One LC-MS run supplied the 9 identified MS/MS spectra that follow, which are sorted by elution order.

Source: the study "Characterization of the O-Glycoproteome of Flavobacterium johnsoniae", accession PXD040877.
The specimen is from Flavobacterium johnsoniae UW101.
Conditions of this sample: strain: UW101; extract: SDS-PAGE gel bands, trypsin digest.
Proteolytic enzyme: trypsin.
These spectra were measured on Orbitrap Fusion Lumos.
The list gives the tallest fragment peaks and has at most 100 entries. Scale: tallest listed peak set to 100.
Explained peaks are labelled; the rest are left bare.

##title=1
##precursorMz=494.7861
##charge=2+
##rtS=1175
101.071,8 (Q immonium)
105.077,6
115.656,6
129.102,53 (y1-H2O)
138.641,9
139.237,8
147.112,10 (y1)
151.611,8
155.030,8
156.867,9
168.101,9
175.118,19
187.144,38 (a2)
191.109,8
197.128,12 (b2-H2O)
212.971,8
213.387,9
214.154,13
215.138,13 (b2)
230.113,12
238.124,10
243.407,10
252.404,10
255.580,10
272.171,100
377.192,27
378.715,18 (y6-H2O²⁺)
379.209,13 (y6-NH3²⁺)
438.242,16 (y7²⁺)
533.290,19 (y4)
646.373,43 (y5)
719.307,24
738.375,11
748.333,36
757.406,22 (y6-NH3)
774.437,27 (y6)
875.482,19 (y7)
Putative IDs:
  LTQIEKEK, probability 98%

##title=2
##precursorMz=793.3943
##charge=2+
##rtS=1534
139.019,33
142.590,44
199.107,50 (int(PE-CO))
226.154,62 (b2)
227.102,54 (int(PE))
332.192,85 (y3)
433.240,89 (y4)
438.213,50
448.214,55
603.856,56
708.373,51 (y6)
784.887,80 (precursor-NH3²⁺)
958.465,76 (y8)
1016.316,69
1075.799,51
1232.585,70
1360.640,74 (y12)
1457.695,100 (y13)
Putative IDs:
  KPESSVSYQFTNAK, probability 90%

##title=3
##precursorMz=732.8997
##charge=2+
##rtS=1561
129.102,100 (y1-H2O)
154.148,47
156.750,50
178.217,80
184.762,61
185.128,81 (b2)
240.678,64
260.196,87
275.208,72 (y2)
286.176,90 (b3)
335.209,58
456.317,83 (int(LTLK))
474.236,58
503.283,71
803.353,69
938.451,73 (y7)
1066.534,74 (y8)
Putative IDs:
  ALTLKEEEFEKK, probability 90%

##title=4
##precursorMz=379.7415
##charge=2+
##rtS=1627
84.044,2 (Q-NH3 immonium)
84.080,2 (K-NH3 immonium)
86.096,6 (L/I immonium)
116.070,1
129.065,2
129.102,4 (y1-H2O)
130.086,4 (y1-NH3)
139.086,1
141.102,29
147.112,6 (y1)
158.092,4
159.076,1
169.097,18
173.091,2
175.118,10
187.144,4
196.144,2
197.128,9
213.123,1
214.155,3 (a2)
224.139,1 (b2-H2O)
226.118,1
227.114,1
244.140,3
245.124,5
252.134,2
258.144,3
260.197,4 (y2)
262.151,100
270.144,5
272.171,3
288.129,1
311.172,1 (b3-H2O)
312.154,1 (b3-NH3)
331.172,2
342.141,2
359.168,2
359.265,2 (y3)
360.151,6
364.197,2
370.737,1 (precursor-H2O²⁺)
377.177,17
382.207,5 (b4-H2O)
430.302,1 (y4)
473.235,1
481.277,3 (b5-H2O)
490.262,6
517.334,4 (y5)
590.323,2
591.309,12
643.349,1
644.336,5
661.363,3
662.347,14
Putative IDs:
  QISAVLK, probability 90%

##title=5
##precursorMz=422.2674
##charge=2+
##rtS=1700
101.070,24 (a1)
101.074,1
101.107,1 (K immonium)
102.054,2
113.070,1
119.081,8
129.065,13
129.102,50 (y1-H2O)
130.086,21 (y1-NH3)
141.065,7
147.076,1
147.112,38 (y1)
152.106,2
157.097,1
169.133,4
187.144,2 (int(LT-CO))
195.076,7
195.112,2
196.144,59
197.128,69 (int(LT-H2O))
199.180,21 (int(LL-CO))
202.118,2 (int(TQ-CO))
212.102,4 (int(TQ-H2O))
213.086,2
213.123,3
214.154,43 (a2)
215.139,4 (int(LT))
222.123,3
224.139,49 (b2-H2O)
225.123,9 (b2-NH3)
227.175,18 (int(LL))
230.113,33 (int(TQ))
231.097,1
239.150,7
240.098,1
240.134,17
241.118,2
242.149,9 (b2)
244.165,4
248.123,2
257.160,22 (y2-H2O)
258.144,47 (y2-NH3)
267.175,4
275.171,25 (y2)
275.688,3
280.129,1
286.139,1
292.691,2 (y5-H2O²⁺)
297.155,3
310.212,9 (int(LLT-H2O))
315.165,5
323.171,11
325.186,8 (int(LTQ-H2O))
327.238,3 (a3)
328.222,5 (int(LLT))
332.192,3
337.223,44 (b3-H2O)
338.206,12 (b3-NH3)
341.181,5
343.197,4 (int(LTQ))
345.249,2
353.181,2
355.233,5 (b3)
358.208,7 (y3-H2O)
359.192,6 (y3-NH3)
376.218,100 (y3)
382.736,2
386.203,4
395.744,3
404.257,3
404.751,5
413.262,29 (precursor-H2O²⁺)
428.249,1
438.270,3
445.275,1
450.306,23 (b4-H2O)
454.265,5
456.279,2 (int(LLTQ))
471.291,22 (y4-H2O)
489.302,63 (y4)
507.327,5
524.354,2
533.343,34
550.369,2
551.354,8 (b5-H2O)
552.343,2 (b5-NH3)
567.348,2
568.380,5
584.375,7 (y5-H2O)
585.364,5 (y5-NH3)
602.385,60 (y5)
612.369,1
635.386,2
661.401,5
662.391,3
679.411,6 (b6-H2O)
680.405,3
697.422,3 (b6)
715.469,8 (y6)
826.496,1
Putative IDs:
  QLLLTQK, probability 99%

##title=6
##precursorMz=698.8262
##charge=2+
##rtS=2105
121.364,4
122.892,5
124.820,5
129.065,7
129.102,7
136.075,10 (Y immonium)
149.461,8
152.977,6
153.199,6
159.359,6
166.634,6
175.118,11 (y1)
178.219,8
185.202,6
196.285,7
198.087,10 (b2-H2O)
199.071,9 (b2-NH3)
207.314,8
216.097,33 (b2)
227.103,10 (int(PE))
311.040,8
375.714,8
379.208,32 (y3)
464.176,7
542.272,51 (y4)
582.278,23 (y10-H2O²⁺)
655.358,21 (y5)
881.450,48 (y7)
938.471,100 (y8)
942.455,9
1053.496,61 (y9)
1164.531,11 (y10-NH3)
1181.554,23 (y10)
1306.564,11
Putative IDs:
  TNQDGPEIYGFR, probability 99%

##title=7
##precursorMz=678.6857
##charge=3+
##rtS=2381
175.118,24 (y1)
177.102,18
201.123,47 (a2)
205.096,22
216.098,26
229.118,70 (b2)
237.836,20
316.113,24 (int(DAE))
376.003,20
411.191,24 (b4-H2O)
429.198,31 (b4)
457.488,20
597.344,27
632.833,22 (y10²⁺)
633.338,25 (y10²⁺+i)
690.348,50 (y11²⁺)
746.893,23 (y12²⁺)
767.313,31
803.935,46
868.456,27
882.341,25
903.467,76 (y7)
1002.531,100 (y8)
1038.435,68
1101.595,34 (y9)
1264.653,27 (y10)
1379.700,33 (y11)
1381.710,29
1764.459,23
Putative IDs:
  LDAELLDYVVENNDKKR, probability 99%

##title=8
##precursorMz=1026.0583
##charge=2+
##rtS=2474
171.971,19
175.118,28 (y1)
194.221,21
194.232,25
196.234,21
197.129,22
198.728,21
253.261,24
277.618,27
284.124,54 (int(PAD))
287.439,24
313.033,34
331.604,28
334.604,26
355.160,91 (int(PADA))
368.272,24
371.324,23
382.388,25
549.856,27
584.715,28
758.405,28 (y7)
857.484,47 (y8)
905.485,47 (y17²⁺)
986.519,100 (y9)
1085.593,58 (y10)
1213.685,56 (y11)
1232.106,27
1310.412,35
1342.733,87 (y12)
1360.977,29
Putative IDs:
  QLPADAIEKVEVITNPSAR, probability 90%

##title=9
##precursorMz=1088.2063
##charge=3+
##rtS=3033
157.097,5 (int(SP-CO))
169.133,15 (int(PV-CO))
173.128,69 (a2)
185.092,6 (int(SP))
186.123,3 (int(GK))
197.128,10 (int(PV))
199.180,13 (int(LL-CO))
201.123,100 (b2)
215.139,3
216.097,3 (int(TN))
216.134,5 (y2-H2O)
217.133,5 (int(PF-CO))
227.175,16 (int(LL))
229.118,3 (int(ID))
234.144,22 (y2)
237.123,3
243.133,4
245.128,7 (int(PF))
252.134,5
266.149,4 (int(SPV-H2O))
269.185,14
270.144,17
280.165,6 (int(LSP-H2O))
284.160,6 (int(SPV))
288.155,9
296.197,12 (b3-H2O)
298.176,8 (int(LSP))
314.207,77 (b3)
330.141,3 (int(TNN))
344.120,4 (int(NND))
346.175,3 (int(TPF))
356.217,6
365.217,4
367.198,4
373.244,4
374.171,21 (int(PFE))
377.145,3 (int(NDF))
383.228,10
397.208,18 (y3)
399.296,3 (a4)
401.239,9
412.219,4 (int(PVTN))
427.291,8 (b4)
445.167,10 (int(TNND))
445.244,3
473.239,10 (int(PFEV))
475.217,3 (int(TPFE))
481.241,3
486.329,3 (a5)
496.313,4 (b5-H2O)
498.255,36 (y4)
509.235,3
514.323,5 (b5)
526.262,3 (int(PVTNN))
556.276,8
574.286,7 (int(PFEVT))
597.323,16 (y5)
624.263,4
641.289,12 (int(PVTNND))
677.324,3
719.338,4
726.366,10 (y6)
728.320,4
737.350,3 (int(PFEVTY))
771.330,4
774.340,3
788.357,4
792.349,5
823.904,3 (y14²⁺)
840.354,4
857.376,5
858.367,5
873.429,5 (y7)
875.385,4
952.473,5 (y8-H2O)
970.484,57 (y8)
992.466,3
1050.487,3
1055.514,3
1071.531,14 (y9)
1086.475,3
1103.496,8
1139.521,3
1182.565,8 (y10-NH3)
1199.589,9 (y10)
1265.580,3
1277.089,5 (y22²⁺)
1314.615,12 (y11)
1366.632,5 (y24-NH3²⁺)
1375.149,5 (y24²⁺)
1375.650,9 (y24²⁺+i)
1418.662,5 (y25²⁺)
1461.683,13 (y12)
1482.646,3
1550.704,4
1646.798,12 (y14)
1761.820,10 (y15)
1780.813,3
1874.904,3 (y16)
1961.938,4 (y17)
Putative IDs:
  SLLLSPVTNNDFSIDGKFDQTPFEVTYSK, probability 99%